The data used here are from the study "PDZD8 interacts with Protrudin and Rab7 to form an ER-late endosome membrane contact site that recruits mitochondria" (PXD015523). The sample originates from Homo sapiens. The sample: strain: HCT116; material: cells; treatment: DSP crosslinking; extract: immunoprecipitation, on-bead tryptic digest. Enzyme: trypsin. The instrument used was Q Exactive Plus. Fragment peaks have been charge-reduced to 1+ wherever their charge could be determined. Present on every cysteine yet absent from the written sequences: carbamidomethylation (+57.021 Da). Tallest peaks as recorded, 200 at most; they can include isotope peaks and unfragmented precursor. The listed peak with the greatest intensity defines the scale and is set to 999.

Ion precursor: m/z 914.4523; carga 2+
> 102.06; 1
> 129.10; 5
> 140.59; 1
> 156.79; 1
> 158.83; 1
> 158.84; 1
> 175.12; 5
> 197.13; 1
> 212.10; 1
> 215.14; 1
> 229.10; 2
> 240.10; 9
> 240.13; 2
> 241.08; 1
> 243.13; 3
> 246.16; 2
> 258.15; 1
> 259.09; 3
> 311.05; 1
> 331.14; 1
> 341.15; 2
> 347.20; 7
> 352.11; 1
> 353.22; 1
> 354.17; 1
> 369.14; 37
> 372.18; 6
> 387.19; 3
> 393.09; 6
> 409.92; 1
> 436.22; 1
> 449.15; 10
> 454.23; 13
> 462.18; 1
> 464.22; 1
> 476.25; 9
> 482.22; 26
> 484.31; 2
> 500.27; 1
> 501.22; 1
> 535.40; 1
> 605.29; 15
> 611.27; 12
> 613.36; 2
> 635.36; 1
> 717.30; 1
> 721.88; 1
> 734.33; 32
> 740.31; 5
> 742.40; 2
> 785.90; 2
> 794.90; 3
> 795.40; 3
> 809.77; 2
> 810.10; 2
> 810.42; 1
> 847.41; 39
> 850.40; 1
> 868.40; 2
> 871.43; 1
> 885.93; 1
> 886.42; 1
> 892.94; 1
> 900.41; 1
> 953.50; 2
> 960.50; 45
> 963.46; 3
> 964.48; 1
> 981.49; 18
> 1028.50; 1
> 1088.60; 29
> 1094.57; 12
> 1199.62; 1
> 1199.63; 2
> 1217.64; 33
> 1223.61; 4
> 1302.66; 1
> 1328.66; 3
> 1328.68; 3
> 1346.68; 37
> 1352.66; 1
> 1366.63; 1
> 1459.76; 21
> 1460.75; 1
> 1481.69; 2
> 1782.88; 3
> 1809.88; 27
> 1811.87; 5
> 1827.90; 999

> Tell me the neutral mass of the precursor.
Neutral mass: 1826.890 Da; formula: (m/z − 1.00728) × 2.

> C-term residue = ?
R (arginine).

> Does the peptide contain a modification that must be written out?
Yes. Modification(s): cyclisation to pyroglutamate on the N-terminus.

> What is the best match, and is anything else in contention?
[Gln->pyro-Glu]-QQEIEEKLIEEETAR, probability 99%

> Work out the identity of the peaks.
y1 = 175.12 | y2 = 246.16 | y3 = 347.20 | y4 = 476.25 | y5 = 605.29 | y6 = 734.33 | y7 = 847.41 | y8 = 960.50 | y9 = 1088.60 | y10 = 1217.64 | y11 = 1346.68 | y12 = 1459.76 | y13++ = 794.90 | b2 = 240.10 | b3 = 369.14 | b4 = 482.22 | b5 = 611.27 | b6 = 740.31 | b7 = 868.40 | b8 = 981.49 | b9 = 1094.57 | b10 = 1223.61 | b11 = 1352.66 | b12 = 1481.69 | y6-NH3 = 717.30 | y10-H2O = 1199.63 | y11-H2O = 1328.68 | y13-H2O++ = 785.90 | b3-NH3 = 352.11 | b4-H2O = 464.22 | a2 = 212.10 | a3 = 341.15 | a4 = 454.23 | precursor = 1827.90 | int(EIE-H2O) = 354.17 | int(EIE) = 372.18 | int(EEK) = 387.19 | int(EKLI) = 484.31 | int(IEEK) = 500.27 | int(EIEE) = 501.22 | imm E = 102.06 | y13++ iso1 = 795.40

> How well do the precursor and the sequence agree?
Expected m/z 914.4522; deviation +0.1 ppm.